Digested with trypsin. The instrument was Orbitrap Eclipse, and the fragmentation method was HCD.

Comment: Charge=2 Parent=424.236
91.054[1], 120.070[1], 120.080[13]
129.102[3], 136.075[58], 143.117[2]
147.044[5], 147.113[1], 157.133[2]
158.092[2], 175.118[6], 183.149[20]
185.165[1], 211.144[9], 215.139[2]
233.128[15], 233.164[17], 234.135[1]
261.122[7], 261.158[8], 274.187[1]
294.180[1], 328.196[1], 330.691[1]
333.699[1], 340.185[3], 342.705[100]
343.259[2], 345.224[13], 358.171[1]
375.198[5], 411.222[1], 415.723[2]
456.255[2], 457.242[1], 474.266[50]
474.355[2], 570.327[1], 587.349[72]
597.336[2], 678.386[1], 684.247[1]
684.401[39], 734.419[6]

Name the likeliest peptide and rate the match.
YPLEAVR
Confidence: almost certain
Not ruled out: none

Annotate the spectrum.
175.118 y1 +R; 274.187 y2 +V; 345.224 y3 +A; 474.266 y4 +E; 587.349 y5 +L; 294.180 y5^2; 684.401 y6 +P; 342.705 y6^2; 261.122 b2 +YP; 158.092 y1-17; 328.196 y3-17; 456.255 y4-18; 457.242 y4-17; 570.327 y5-17; 333.699 y6-18^2; 233.128 a2; 415.723 p-17^2; 183.149 int. PL-28; 211.144 int. PL; 340.185 int. PLE; 411.222 int. PLEA; 136.075 immonium Y

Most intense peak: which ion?
m/z 342.705 represents y6^2, namely the last 6 residues (PLEAVR), charge 2+.

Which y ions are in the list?
y1, y2, y3, y4, y5 and y6.